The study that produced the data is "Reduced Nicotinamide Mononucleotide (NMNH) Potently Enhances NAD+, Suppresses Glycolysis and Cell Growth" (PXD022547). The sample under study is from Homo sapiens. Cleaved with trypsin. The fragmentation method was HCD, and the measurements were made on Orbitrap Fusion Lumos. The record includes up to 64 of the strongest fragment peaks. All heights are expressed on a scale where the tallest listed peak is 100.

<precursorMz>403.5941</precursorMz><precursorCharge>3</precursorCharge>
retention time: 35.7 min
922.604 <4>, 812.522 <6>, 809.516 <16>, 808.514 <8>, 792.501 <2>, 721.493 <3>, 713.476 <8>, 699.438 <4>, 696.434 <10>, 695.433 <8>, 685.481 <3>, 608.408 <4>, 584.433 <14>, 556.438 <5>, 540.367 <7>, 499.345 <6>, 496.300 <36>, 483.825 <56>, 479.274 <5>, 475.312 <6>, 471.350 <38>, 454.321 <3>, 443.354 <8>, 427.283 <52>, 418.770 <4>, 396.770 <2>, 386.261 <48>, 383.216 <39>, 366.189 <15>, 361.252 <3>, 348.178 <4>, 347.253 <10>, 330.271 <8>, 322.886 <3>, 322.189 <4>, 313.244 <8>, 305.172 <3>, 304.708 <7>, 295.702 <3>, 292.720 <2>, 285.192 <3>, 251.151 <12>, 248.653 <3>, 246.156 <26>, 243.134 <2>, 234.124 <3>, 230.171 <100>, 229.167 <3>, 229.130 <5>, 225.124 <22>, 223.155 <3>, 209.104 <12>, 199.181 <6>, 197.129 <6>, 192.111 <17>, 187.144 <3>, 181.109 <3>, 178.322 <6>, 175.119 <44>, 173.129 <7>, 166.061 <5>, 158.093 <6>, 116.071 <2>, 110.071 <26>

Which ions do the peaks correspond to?
175.119	y1 +R
246.156	y2 +A
383.216	y3 +H
192.111	y3++
496.300	y4 +I
248.653	y4++
427.283	y5++ +K(tmt)
285.192	y5+++
483.825	y6++ +L
322.886	y6+++
540.367	y7++ +I
243.134	b2 +(ac)-SI
713.476	b4 +LK(tmt)
158.093	y1-NH3
229.130	y2-NH3
366.189	y3-NH3
479.274	y4-NH3
418.770	y5-NH3++
475.312	y6-NH3++
225.124	b2-H2O
685.481	a4
181.109	int HA-CO
209.104	int HA
223.155	int IH-CO
251.151	int IH
322.189	int IHA
443.354	int LK(tmt)-CO
471.350	int LK(tmt)
584.433	int ILK(tmt)
608.408	int K(tmt)IH
721.493	int LK(tmt)IH
110.071	immonium H
230.171	tag ion

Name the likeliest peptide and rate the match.
- (ac)-SILK(tmt)IHAR (0.99)